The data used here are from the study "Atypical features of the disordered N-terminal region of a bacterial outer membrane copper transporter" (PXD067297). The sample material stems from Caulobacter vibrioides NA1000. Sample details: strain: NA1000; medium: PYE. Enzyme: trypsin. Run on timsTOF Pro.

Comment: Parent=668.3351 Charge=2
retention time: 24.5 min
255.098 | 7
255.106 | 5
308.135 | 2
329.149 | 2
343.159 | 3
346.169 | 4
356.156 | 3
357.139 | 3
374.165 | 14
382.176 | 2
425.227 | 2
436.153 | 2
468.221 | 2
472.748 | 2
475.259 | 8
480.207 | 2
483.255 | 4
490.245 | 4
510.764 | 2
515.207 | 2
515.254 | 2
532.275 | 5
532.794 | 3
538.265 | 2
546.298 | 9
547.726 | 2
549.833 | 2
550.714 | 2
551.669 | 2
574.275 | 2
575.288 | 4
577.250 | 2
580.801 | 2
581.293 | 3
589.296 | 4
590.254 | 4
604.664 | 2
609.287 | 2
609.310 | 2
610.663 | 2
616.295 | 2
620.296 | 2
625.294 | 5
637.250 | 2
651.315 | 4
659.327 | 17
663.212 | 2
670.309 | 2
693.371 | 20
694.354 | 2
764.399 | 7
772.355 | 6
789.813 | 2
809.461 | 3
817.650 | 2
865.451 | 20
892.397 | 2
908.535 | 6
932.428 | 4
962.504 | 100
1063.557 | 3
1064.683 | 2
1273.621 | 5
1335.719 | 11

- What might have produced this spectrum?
  1) GTNTPTAFASVNR	99%

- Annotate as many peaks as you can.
  962.504: y9 | 693.371: y6 | 865.451: y8 | 659.327: precursor-H2O^2+ | 374.165: b4 | 546.298: y5 | 475.259: y4 | 764.399: y7 | 772.355: b8-H2O | 532.275: y10^2+ | 625.294: b7-H2O | 255.106: b3-H2O | 589.296: y11^2+ | 346.169: a4 | 357.139: b4-NH3 | 1063.557: y10 | 356.156: b4-H2O | 472.748: y9-H2O^2+